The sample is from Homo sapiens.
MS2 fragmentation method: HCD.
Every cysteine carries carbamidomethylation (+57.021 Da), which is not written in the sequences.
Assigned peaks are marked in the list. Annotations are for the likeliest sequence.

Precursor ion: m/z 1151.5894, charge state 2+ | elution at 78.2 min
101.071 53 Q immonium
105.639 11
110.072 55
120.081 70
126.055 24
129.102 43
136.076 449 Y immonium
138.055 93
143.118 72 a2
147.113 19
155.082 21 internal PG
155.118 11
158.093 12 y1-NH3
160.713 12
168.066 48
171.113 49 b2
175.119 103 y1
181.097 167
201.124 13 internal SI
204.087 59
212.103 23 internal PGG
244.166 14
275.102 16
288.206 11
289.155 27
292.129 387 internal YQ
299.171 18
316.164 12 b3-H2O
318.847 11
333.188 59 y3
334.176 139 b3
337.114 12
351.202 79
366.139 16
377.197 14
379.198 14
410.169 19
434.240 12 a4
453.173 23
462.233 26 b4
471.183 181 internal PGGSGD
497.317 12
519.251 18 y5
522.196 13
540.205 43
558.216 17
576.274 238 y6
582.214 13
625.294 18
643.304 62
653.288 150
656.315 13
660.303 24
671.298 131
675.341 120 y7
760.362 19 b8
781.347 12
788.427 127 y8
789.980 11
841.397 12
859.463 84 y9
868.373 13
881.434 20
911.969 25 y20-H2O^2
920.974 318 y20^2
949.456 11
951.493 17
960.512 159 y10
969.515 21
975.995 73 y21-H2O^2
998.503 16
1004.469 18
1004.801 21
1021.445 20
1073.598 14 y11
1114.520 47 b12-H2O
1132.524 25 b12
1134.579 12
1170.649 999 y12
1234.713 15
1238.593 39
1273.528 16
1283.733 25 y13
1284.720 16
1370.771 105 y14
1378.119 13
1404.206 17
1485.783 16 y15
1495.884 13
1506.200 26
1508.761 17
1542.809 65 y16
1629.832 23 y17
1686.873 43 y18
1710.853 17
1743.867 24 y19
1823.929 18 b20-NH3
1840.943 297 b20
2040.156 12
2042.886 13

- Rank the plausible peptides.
  GIYQPGGSGDSIPITALVGGEGTR [high]